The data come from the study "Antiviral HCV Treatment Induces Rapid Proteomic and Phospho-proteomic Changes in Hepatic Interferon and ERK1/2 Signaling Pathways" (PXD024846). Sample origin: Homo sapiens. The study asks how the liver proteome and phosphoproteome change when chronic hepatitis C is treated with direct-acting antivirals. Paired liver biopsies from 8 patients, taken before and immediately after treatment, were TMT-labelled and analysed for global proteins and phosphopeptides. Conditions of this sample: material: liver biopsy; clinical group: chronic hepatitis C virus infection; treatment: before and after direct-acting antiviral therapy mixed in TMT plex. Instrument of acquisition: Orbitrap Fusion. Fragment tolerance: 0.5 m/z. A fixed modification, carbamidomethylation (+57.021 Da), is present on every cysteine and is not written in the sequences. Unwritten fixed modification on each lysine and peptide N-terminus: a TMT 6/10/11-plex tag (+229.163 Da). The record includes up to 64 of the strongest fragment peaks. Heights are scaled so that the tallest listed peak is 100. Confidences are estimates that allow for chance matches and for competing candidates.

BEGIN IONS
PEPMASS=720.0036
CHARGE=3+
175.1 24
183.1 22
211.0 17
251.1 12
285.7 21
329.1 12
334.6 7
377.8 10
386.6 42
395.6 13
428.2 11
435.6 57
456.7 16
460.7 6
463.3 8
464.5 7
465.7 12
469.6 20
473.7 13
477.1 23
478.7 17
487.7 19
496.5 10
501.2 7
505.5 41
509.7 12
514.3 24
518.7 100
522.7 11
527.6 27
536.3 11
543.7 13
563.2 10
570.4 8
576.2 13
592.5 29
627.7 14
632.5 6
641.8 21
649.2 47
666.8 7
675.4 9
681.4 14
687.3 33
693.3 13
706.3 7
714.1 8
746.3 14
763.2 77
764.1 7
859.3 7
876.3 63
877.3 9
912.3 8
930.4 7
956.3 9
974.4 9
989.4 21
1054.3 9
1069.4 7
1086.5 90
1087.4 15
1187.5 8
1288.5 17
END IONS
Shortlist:
1. RDS[Phospho]SDTTPLLNGSSQDR (confidence 0.60)
2. RDSS[Phospho]DTTPLLNGSSQDR (confidence 0.35)
These differ only in where the modification sits.
Neutral mass: 2156.989 Da
Peak identities for the first candidate:
* 175.1 = y1
* 251.1 = b2^2
* 285.7 = b3-H3PO4^2
* 329.1 = b4-H3PO4^2
* 334.6 = b3^2
* 386.6 = b5-H3PO4^2
* 435.6 = b5^2
* 487.7 = b7-H3PO4^2
* 501.2 = b2
* 505.5 = y4
* 536.3 = b8-H3PO4^2
* 543.7 = y10^2
* 570.4 = b3-H3PO4
* 576.2 = b8-H2O^2
* 641.8 = b9^2
* 649.2 = y6
* 687.3 = precursor-H3PO4^3
* 693.3 = y13-H2O^2
* 706.3 = b11-H3PO4^2
* 714.1 = precursor-H2O^3
* 763.2 = y7
* 764.1 = y7 isotope
* 859.3 = y8-NH3
* 876.3 = y8
* 877.3 = y8 isotope
* 974.4 = b7-H3PO4
* 989.4 = y9
* 1054.3 = b7-H2O
* 1069.4 = y10-NH3
* 1086.5 = y10
* 1087.4 = y10 isotope
* 1187.5 = y11
* 1288.5 = y12